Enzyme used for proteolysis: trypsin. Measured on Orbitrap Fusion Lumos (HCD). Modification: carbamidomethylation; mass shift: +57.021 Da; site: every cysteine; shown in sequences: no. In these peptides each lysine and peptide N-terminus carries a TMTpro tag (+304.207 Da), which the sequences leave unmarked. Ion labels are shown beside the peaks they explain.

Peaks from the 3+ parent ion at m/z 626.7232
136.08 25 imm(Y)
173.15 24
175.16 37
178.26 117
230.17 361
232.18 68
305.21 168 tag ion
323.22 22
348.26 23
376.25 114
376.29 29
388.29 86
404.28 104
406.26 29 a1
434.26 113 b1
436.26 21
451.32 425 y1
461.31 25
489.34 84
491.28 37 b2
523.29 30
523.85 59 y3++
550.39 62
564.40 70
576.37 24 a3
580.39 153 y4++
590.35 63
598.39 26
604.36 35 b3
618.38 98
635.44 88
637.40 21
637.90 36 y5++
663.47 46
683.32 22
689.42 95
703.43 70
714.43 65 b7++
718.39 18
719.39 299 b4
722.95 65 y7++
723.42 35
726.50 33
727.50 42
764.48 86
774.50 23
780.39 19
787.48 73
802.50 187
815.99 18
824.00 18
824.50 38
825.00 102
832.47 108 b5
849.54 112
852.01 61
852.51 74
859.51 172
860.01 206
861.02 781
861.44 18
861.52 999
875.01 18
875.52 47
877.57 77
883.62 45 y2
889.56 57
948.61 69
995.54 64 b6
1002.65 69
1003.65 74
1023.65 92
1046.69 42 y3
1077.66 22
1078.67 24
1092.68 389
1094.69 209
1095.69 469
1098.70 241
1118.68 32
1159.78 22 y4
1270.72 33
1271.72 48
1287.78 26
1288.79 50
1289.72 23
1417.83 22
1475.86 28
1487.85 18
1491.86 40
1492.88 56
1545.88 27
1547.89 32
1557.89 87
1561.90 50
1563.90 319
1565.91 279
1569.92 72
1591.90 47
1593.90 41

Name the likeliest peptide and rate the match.
1. EGLDIYKK 0.99

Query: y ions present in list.
y1, y2, y3, y4, y5 and y7.